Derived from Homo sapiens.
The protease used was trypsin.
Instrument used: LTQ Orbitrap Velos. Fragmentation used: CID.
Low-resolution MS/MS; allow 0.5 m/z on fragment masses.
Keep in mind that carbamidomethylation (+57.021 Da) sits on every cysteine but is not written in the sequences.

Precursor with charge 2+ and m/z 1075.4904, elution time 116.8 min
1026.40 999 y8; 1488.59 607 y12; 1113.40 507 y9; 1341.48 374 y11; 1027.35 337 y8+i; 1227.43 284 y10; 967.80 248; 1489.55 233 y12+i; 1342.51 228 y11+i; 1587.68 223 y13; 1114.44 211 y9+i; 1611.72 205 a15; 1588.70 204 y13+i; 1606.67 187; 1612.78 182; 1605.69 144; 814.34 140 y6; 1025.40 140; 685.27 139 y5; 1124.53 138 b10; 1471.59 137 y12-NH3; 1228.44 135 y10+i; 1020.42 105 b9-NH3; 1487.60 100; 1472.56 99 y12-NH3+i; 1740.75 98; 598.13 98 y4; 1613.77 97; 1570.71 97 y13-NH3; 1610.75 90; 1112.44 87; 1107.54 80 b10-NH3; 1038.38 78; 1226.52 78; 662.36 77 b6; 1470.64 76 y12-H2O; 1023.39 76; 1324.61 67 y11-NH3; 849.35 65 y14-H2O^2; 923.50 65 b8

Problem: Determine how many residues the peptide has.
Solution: Length: 18 residues.

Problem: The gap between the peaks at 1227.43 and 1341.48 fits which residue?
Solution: The spacing comes out at 114.05. That corresponds to asparagine (N), residue mass 114.04.

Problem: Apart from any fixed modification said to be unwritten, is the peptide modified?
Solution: Yes, it carries a heavy SILAC label on R18.

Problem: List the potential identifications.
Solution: SSFLQVFNNSPDESSYYR[+10.0083] - very high, 99%

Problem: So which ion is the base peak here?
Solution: The peak at m/z 1026.40 is assigned to y8, which represents the last 8 residues (PDESSYYR), charge 1+.

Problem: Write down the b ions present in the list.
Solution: b6, b8 and b10.